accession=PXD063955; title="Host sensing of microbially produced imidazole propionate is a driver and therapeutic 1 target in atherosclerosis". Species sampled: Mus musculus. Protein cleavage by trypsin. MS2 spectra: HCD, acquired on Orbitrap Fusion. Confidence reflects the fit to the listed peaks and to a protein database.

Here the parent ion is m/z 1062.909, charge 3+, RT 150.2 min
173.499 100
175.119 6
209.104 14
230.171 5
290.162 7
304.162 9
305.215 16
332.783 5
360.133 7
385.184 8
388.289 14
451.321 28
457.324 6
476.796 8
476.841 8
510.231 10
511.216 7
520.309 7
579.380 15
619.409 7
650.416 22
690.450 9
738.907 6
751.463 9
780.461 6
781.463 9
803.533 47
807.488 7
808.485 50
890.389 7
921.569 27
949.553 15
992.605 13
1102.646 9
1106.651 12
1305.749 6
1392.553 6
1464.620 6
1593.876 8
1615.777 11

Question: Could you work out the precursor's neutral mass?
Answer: Result 3185.705 Da; calc: (m/z − 1.00728) × 3.

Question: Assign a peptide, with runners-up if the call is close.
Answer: IASVK(tmtpro)PSDAGTYVC(cam)QAQNALGTAQK(tmtpro)
Conf.: 0.99

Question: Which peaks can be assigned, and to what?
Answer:
- whole tag, 305.215
- internal C(cam)QA, 360.133
- internal AQNA, 385.184
- y1, 451.321
- y2, 579.380
- internal SVK(tmtpro), 619.409
- y3, 650.416
- internal ASVK(tmtpro), 690.450
- b12-H2O++, 738.907
- y4, 751.463
- b5, 803.533
- y5, 808.485
- y6, 921.569
- y7, 992.605
- b8, 1102.646
- y8, 1106.651
- y10, 1305.749
- b13, 1593.876

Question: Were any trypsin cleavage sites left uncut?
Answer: No site was missed.

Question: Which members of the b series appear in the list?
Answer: b5, b8 and b13.

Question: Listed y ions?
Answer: y1, y2, y3, y4, y5, y6, y7, y8 and y10.

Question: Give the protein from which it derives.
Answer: Basement membrane-specific heparan sulfate proteoglycan core protein (Hspg2, Q05793), residues 2493 to 2517.